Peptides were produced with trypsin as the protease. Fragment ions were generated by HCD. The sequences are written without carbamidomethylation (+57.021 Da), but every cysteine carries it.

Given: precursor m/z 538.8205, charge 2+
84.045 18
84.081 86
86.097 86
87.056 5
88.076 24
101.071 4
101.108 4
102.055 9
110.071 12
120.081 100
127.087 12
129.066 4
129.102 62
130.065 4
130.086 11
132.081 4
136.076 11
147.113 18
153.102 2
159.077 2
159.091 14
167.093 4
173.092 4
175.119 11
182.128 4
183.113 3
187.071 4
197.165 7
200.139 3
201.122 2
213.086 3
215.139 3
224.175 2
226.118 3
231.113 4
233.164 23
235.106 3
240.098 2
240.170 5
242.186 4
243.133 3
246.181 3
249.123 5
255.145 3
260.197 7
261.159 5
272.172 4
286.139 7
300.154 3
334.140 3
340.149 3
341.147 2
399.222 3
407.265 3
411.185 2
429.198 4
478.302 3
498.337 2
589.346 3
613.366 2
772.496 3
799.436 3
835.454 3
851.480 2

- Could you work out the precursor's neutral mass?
  A neutral mass of 1075.626 Da follows from (m/z − 1.00728) × 2.

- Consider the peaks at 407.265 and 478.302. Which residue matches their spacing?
  The interval measures 71.037 and matches alanine (A), residue mass 71.037.

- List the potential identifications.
  KIELDAFLK
ID confidence: secure

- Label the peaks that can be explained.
  y1+ 147.113, y2+ 260.197, y3+ 407.265, y4+ 478.302, y7+ 835.454, b2+ 242.186, y1-H2O+ 129.102, y1-NH3+ 130.086, b2-H2O+ 224.175, b7-H2O+ 799.436, a1+ 101.108, int LDA 300.154, int DAF 334.140, int ELDA 429.198, immonium E-H2O 84.045, immonium K-NH3 84.081, immonium L/I 86.097, immonium E 102.055, immonium F 120.081

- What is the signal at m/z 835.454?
  The m/z 835.454 peak is y7+, meaning the last 7 residues (ELDAFLK), charge 1+.

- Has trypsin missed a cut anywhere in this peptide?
  Total missed: 1 (after K1).